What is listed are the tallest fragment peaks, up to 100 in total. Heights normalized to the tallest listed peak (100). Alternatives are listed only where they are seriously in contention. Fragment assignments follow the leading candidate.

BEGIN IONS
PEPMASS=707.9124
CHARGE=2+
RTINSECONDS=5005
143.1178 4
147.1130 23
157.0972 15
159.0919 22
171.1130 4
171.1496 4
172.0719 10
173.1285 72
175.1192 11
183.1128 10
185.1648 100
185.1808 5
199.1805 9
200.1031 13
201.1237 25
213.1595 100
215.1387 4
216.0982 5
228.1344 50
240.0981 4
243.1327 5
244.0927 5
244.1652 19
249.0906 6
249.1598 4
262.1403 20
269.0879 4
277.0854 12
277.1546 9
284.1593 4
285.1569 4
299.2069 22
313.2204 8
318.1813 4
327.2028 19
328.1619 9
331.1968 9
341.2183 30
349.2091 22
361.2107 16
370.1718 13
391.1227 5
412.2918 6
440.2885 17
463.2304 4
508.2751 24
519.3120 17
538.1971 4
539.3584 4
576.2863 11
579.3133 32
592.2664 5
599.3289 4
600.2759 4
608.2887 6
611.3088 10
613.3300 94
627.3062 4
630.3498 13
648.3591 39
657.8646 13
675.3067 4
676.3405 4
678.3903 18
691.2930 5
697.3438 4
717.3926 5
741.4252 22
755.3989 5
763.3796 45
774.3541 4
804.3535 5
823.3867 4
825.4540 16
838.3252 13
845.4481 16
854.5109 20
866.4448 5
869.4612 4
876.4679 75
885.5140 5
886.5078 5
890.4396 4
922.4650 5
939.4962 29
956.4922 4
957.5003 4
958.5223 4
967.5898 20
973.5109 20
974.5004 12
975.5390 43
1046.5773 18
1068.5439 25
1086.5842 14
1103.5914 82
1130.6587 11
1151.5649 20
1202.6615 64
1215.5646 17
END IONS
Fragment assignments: 147.1130 (y1); 185.1648 (a2); 213.1595 (b2); 228.1344 (int. VGA); 327.2028 (int. VVGA); 331.1968 (y3-H2O); 341.2183 (int. GAVI); 349.2091 (y3); 412.2918 (a5); 440.2885 (b5); 519.3120 (y5); 539.3584 (b6); 630.3498 (y6-H2O); 648.3591 (y6); 763.3796 (y7); 876.4679 (y8); 958.5223 (y9-NH3); 975.5390 (y9); 1046.5773 (y10); 1086.5842 (y11-NH3); 1103.5914 (y11); 1202.6615 (y12)
Match: LVVGAVIDEGLTTK
Match probability: 99%
Alternatives: -
Chemical formula: C63H111N15O21
Monoisotopic mass: 1413.8079 Da
Precursor mass error: +1.7 ppm
Share of listed intensity explained: 46%
Bonds covered: 10 of 13
From protein: RCG48016, isoform CRA_c (C1h11orf98, A6HZX0)
Protein positions: 35-48
Organism: Rattus norvegicus
Neutral mass: 1413.810 Da

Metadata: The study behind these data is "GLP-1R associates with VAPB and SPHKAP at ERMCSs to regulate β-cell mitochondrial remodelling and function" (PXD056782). The sample derives from Rattus norvegicus. Sample conditions: material: beta cell line (insulinoma cells); extract: anti-FLAG co-immunoprecipitate, on-bead tryptic digest. Digest: trypsin. Acquired on Q Exactive with HCD.